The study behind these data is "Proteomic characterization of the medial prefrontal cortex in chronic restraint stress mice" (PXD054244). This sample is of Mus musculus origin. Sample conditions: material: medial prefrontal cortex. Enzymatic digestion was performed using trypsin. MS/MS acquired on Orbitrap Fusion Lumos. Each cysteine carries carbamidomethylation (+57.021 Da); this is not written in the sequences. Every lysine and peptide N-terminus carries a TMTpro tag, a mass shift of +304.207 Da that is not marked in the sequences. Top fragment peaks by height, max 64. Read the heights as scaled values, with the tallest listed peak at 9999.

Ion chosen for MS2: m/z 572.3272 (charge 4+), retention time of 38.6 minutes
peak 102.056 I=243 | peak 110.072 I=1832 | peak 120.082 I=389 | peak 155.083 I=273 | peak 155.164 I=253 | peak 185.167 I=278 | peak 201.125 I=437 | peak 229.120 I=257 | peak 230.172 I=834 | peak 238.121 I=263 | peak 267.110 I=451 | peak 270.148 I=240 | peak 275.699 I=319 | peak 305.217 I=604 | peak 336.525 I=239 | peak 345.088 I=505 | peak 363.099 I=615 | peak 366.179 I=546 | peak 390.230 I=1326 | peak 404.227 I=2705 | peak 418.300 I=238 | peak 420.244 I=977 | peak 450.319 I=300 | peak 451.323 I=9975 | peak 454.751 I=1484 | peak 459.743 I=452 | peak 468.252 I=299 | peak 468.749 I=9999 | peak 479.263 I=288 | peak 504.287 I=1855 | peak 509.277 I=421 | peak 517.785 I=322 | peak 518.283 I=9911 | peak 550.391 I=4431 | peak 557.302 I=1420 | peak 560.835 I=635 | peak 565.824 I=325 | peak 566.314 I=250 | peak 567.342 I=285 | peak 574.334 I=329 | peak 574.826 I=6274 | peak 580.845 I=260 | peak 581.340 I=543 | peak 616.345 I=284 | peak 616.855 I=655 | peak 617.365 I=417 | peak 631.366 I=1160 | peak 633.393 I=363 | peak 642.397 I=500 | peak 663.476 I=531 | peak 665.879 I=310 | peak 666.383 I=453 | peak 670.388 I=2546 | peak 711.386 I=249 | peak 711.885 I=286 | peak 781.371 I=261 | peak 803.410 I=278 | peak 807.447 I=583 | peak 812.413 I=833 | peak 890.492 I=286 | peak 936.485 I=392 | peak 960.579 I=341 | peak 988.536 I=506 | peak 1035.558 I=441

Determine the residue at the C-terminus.
Lysine, i.e. K.

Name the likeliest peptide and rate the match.
* DHLHEVLLCSDLVK	confident, 99%

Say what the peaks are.
468.749 (b5++), 451.323 (y1), 518.283 (b6++), 574.826 (b7++), 550.391 (y2), 404.227 (b4++), 670.388 (b3), 504.287 (y6-H2O++), 110.072 (Imm-H), 557.302 (b2), 631.366 (b8++), 420.244 (b1), 812.413 (b11++), 363.099 (internal-CSD), 305.217 (whole tag), 807.447 (b4), 366.179 (internal-HEV), 663.476 (y3), 345.088 (internal-CSD-H2O), 642.397 (a3), 459.743 (b5-H2O++), 267.110 (internal-HE), 1035.558 (b6), 201.125 (internal-EV-CO), 509.277 (b6-H2O++), 617.365 (y8-H2O++), 936.485 (b5), 565.824 (b7-H2O++), 275.699 (y2++), 479.263 (internal-LHEV), 711.885 (b9++ isotope), 803.410 (b11-H2O++), 229.120 (internal-EV), 711.386 (b9++), 102.056 (Imm-E), 270.148 (b2-H2O++)

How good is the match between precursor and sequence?
The calculated m/z comes out at 572.3247, for an error of +4.3 ppm.